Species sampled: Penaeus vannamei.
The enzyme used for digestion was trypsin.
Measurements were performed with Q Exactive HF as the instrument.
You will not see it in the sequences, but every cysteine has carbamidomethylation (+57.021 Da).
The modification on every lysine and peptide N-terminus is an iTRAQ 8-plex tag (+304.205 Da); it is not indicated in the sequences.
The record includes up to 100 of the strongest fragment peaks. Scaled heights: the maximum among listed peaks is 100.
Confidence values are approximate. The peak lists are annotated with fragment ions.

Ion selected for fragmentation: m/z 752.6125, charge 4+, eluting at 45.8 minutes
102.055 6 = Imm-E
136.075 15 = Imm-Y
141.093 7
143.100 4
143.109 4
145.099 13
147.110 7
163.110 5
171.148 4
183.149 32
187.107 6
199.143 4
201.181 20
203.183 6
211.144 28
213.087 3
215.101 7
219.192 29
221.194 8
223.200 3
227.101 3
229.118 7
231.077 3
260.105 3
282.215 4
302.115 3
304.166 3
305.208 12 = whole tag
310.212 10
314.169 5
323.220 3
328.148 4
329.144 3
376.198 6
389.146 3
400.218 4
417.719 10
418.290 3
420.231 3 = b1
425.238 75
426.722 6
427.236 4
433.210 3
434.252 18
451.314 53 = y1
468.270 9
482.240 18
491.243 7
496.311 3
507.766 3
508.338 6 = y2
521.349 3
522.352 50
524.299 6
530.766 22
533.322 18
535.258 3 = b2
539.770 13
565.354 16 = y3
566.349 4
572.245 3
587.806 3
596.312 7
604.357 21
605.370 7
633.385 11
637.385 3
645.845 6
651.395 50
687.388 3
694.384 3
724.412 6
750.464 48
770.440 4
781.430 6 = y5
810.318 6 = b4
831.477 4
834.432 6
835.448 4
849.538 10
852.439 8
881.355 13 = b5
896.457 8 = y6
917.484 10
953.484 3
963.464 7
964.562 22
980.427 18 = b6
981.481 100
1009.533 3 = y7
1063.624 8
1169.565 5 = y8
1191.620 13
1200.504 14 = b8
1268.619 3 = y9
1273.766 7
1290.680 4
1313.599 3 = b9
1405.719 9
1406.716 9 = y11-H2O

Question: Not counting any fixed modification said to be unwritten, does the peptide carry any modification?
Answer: None.

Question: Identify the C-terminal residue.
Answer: Lysine (K)

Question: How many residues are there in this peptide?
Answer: The peptide is 23 residues long.

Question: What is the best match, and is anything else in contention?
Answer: DDCDAVYGIVGNGVVCIDSEGGK
ID confidence: 0.90

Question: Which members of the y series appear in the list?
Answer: y1, y2, y3, y5, y6, y7, y8 and y9.

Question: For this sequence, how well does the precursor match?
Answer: -10.5 ppm, based on a calculated m/z of 752.6204.

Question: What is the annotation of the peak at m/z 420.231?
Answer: The ion b1 accounts for m/z 420.231: the first residue (D), charge 1+.